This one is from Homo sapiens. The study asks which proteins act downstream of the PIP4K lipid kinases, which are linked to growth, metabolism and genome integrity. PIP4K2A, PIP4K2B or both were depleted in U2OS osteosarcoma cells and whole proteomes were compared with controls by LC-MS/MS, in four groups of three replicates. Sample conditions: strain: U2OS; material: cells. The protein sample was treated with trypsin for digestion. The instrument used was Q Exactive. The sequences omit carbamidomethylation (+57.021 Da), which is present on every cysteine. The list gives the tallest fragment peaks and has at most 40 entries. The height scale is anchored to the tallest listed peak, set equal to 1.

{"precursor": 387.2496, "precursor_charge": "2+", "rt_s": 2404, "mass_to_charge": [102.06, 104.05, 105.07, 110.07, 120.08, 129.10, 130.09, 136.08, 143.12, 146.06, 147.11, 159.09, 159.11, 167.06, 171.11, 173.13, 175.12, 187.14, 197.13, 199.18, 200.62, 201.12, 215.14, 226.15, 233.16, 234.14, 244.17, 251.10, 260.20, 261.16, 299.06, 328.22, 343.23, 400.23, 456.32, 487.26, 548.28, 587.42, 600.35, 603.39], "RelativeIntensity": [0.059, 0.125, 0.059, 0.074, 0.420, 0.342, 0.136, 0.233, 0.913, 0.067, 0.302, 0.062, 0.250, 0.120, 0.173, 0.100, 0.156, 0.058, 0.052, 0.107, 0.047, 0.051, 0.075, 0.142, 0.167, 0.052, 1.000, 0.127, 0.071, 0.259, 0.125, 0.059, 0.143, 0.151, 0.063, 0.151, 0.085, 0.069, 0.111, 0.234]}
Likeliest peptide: AVFLVPK
Match confidence: near certain
Monoisotopic mass: 772.4847 Da
Cleavages seen: 4 of 6
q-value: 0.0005
Source protein: Rab3 GTPase-activating protein non-catalytic subunit (RAB3GAP2, Q9H2M9)
Residues: 97-103
Taxon: Homo sapiens
Peaks accounted for: {"244.17": "y(2)", "143.12": "a(2)", "120.08": "Imm-F", "129.10": "y(1)-H2O", "147.11": "y(1)", "261.16": "int. FL", "603.39": "y(5)", "171.11": "b(2)", "233.16": "int. FL-CO", "343.23": "y(3)", "226.15": "y(2)-H2O", "130.09": "y(1)-NH3", "197.13": "int. VP"}